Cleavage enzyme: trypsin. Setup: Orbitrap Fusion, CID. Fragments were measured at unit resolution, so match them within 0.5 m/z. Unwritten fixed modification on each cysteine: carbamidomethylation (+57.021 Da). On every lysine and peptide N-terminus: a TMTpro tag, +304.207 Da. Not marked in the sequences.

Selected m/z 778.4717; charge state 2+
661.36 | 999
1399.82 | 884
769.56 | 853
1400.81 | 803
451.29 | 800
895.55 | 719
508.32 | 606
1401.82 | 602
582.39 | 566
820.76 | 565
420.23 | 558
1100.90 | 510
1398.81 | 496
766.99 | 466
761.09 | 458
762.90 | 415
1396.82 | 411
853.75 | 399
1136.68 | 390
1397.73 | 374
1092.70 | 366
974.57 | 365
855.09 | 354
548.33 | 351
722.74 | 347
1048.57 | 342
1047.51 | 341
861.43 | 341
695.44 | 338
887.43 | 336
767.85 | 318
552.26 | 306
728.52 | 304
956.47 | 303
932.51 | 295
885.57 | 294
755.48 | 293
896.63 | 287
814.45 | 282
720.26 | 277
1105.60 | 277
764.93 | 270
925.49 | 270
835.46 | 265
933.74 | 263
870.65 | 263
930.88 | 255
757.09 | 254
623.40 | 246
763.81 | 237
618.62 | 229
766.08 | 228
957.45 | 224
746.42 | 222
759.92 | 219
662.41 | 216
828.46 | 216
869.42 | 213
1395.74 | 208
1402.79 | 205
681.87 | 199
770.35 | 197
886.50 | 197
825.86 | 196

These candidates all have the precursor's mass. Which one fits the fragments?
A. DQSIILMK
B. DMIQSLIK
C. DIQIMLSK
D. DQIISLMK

Answer: D

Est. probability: 98%
Peak annotations: b1 420.23, y1 451.29, b2 548.33, y2 582.39, b3 661.36, b3 isotope 662.41, y3 695.44, a4 746.42, p-H2O^2+ 769.56, b5 861.43, y5 895.55, y5 isotope 896.63, b6 974.57, b7 1105.60, y7 1136.68